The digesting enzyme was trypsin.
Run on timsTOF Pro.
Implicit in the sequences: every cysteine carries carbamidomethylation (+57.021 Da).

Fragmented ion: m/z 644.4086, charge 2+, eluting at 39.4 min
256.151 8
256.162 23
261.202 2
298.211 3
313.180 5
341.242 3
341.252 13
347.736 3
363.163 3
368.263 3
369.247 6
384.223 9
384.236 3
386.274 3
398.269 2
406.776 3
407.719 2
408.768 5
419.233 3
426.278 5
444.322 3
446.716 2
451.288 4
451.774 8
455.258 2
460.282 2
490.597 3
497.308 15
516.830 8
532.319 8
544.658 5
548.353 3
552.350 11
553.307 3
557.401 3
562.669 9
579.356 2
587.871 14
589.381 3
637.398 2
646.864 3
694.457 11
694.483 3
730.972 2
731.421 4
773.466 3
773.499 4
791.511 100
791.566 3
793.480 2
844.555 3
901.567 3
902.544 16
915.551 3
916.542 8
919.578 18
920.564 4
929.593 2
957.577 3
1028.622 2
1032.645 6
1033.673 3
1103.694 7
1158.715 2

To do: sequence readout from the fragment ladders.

Given a precursor m/z of 644.4086 and a charge of 2+, the neutral mass equals 1286.803 Da.

y ladder (C-terminus first), start = water + proton (19.018):
y 444.322: +425.304 = a gap (residues unknown)
y 557.401: +113.079 = L/I
y 694.457: +137.056 = H
y 791.511: +97.054 = P
y 919.578: +128.067 = Q
y 1032.645: +113.067 = L/I
y 1103.694: +71.049 = A
Last y ion to MH+: 184.12 = a gap that fits A + L/I (order open)

b ions: N-terminus first, starting mass one proton (1.007):
b 256.162: +255.155 = a gap that fits R + V (order open)
b 369.247: +113.085 = L/I
b 497.308: +128.061 = Q
b 731.421: +234.113 = a gap that fits A + Y, or F + S, or H + P (order open)
b 915.551: +184.130 = a gap that fits A + L/I (order open)
b 1028.622: +113.071 = L/I
End of the b ladder to MH+ - H2O: 241.18 = a gap that fits K + L/I (order open)

From b 915.551, y 444.322 and the neutral mass: 71.06 = A

These steps get as far as [184.12 Da]ALQPHLAL[241.18 Da], leaving the gaps open. I and L are not distinguished.

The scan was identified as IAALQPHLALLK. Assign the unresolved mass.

IA weighs 184.121, for the gap of 184.12.
LK weighs 241.179, for the gap of 241.18.
Total: 1286.807 Da calculated, 1286.803 Da from the precursor.

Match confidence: 99%
Explained peaks: 256.162 b3, 298.211 internal LAL, 341.252 a4, 347.736 y6++, 369.247 b4, 384.223 internal AALQ, 444.322 y4, 451.774 y8-NH3++, 460.282 y8++, 497.308 b5, 516.830 y9++, 552.350 y10++, 557.401 y5, 579.356 y11-NH3++, 587.871 y11++, 694.457 y6, 731.421 b7, 791.511 y7, 902.544 y8-NH3, 915.551 b9, 919.578 y8, 1028.622 b10, 1032.645 y9, 1103.694 y10